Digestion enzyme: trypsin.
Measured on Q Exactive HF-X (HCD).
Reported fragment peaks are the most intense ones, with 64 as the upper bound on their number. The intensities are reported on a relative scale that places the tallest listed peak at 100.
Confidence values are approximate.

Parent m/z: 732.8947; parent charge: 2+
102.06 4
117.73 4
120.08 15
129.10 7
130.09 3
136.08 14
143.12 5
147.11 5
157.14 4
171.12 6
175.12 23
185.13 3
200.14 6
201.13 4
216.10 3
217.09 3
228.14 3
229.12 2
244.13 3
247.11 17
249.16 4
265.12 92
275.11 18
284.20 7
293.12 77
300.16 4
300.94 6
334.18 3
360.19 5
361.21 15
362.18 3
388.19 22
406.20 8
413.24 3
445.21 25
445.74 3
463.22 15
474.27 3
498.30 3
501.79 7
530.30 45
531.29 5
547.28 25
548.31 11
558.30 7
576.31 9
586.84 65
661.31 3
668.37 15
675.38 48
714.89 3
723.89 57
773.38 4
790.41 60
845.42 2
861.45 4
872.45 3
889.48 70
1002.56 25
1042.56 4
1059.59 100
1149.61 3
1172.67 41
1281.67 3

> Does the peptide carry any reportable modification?
Modifications to report: none.

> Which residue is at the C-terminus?
R (arginine).

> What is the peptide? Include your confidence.
#1 EYLGLVDKWWR [confident, 99%]

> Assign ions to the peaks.
mz,ion
1059.59,y8
265.12,a2
293.12,b2
889.48,y6
586.84,y9^2
790.41,b7
723.89,p-H2O^2
675.38,b6
530.30,y8^2
1172.67,y9
445.21,b4-H2O
547.28,y3
1002.56,y7
175.12,y1
388.19,b3-H2O
275.11,b2-H2O
668.37,y10^2
463.22,b4
361.21,y2
136.08,immonium Y
576.31,b5
406.20,b3
558.30,b5-H2O
284.20,internal-LGL
501.79,y7^2
171.12,internal-LG
143.12,internal-LG-CO
102.06,a1
1042.56,y8-NH3
773.38,y5-NH3
872.45,y6-NH3
334.18,internal-YLG
244.13,internal-DK

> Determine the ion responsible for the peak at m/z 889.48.
Assignment for m/z 889.48: y6, i.e. the last 6 residues (VDKWWR), charge 1+.

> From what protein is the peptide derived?
Phosphoketolase family protein (KII88_08430, A0AB35G1H8, Leuconostoc gelidum), residues 8 to 18; number of other genes with the same peptide: 1.